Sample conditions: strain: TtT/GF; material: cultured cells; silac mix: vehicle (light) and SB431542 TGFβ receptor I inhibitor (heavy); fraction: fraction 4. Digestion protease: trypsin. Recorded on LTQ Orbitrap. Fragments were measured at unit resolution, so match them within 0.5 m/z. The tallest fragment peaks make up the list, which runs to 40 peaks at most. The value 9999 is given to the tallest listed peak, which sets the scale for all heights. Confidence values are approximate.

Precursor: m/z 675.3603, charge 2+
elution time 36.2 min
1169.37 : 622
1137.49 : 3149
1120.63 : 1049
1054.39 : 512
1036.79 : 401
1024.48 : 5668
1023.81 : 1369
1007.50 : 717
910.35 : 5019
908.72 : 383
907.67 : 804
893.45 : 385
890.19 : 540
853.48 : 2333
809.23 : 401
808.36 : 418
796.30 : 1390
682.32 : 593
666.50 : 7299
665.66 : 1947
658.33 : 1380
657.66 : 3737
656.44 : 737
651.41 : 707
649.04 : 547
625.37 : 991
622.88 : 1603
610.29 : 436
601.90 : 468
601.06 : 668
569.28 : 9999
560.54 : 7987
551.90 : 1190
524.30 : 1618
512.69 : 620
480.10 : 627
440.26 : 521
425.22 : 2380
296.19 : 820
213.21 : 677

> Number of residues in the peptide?
13 residues.

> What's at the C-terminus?
Arginine [R].

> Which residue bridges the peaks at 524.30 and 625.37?
The interval measures 101.07 and matches threonine (T), residue mass 101.05.

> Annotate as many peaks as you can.
213.21 b2
296.19 y2
425.22 y3
440.26 b4
512.69 y10²⁺
524.30 y4
560.54 y11-H2O²⁺
569.28 y11²⁺
625.37 y5
651.41 b7-NH3
666.50 precursor-H2O²⁺
682.32 y6
796.30 y7
808.36 b9-H2O
853.48 y8
893.45 y9-NH3
910.35 y9
1007.50 y10-NH3
1024.48 y10
1120.63 y11-NH3
1137.49 y11

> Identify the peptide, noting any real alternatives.
LVINGGNGTVEDR(+6) - high, 99%